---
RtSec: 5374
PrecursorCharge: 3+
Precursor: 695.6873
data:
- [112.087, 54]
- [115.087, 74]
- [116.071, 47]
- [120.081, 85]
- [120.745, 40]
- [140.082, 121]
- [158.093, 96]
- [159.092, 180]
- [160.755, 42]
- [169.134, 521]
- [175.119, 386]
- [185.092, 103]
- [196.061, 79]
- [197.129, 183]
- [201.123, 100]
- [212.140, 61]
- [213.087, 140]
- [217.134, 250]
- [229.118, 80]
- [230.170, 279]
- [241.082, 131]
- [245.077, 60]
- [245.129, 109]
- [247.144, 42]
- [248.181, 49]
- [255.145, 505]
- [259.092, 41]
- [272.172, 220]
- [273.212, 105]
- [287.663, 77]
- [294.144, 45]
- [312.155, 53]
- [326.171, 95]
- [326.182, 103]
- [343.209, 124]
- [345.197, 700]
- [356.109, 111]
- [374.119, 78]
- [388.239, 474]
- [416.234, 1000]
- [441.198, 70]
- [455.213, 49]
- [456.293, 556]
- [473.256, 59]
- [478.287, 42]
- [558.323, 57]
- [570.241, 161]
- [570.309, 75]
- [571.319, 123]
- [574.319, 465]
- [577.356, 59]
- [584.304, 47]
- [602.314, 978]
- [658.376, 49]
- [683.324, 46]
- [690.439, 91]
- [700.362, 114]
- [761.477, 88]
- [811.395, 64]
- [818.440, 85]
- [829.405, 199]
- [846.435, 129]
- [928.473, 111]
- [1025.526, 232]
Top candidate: [+229.1629]-DAWPFVDPVEEDIAPR
Probability: 99%
Molecular formula: C93[13C]4H142N21[15N]O29; Precursor mass error: -0.8 ppm; Backbone bonds with an ion: 13 of 15; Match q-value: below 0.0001; Protein's organism: Drosophila melanogaster; Measured neutral mass: 2084.040 Da; Order taken from the database: P4-F5, V6-D7
Annotated peaks:
- 175.12: y1+
- 272.17: y2+
- 343.21: y3+
- 456.29: y4+
- 571.32: y5+
- 700.36: y6+
- 829.41: y7+
- 928.47: y8+
- 1025.53: y9+
- 345.20: b1+
- 416.23: b2+
- 602.31: b3+
- 846.44: b5+
- 158.09: y1-NH3+
- 255.15: y2-NH3+
- 326.18: y3-NH3+
- 811.40: y7-H2O+
- 584.30: b3-H2O+
- 388.24: a2+
- 574.32: a3+
- 818.44: a5+
- 169.13: internal-PV-CO
- 185.09: internal-DP-CO
- 197.13: internal-PV
- 201.12: internal-VE-CO
- 213.09: internal-DP
- 217.13: internal-PF-CO
- 229.12: internal-VE
- 241.08: internal-EE-H2O
- 245.08: internal-ED
- 245.13: internal-PF
- 247.14: internal-FV
- 259.09: internal-EE
- 312.16: internal-VDP
- 326.17: internal-PVE
- 356.11: internal-EED-H2O
- 374.12: internal-EED
- 441.20: internal-DPVE
- 455.21: internal-PVEE
- 570.24: internal-PVEED
- 683.32: internal-PVEEDI
- 112.09: immonium R-NH3
- 120.08: immonium F
- 159.09: immonium W
- 230.17: cleaved tag

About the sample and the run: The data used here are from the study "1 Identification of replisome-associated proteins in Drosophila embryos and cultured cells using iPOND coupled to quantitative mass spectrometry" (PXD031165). The analysed material came from Drosophila melanogaster. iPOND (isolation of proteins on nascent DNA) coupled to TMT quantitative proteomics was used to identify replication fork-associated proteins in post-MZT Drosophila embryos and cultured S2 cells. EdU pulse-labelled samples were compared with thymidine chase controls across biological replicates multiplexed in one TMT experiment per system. Experimental condition: material: whole embryos; time: 3-5 h after egg laying (post-MZT); extract: iPOND streptavidin pull-down of EdU-labelled nascent chromatin; multiplexed conditions: EdU pulse and thymidine chase replicates. Cleaved with trypsin. Frag. method: HCD.